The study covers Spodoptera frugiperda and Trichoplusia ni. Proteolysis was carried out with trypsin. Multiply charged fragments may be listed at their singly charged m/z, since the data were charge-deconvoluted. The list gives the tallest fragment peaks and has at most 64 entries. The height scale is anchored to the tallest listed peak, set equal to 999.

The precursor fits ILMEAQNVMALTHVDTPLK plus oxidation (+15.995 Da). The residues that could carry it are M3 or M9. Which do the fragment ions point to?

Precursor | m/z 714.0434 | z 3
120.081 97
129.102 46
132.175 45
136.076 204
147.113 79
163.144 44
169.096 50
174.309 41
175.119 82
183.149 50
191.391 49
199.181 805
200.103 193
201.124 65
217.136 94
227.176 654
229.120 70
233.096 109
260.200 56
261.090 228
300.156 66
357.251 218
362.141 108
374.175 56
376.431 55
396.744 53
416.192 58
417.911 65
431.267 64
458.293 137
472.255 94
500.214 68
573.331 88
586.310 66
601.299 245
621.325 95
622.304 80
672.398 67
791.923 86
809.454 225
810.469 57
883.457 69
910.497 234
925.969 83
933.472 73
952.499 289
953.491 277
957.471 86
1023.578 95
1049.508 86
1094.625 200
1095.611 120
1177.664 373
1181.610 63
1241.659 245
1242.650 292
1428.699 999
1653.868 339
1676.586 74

ILMEAQNVM(+15.99)ALTHVDTPLK, modified at M9. Take y11++ at 621.325, y11 at 1241.659 and y15 at 1653.868: this evidence fits M9 and not M3.

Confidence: 99%
Interpreted peaks:
129.10  y1-H2O
147.11  y1
199.18  a2
200.10  AQ internal
227.18  b2
233.10  ME-CO internal
260.20  y2
261.09  ME internal
357.25  y3
374.18  LME internal
458.29  y4
573.33  y5
621.33  y11++
672.40  y6
791.92  y14++
809.45  y7
883.46  y16-NH3++
910.50  y8
957.47  y17++
1023.58  y9
1094.63  y10
1177.66  y11-CH4SO
1241.66  y11
1653.87  y15